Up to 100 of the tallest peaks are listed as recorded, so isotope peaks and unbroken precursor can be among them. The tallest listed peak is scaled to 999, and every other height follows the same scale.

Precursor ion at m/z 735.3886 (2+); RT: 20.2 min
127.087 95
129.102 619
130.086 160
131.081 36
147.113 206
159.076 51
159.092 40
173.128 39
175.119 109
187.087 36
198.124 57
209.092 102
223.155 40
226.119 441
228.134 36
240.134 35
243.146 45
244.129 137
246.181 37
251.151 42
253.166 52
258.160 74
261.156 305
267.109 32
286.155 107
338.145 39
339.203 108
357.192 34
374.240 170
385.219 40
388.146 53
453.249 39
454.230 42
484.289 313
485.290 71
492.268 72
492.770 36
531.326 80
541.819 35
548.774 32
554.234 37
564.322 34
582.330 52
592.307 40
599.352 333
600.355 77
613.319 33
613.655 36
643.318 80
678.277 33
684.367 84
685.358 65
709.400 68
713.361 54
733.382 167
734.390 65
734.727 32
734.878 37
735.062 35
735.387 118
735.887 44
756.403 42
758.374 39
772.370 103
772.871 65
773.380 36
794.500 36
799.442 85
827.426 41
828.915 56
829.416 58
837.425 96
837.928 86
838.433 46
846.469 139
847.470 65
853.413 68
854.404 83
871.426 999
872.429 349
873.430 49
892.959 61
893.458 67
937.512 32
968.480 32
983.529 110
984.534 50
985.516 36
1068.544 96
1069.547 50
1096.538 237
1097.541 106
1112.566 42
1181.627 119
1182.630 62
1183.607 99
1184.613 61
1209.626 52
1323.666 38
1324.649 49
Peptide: GTNDVRLDPQLNK
Estimated probability: 99%
Close rivals: n/a
Chemical formula: C61H104N20O22; Calculated mass: 1468.7634 Da; Mass error: -0.5 ppm; Bonds covered: 9 of 12; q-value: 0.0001; Specificity: one end was not made by the enzyme; Order not fixed by the main ion series: G1-T2, N3-D4, V5-R6
What each peak is: 129.10 y1-H2O | 130.09 y1-NH3 | 131.08 a2 | 147.11 y1 | 159.08 b2 | 243.15 y2-H2O | 244.13 y2-NH3 | 261.16 y2 | 339.20 internal PQL | 374.24 y3 | 385.22 internal RLD | 388.15 b4 | 453.25 internal PQLN | 454.23 internal LDPQ | 484.29 y4-H2O | 485.29 y4-H2O isotope | 541.82 y9(2+) | 548.77 b10(2+) | 582.33 y5-NH3 | 599.35 y5 | 600.36 y5 isotope | 643.32 b6 | 735.39 parent(2+) | 735.89 parent(2+) isotope | 756.40 b7 | 853.41 b8-H2O | 854.40 b8-NH3 | 871.43 b8 | 872.43 b8 isotope | 873.43 b8 2nd isotope | 968.48 b9 | 1068.54 a10 | 1069.55 a10 isotope | 1096.54 b10 | 1097.54 b10 isotope | 1181.63 a11 | 1182.63 a11 isotope | 1209.63 b11 | 1323.67 b12

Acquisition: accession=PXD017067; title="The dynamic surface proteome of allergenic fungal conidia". Recorded for this sample: organism: Alternaria alternata; material: resting conidia. Digestion enzyme: trypsin. Analysis was carried out on Q Exactive.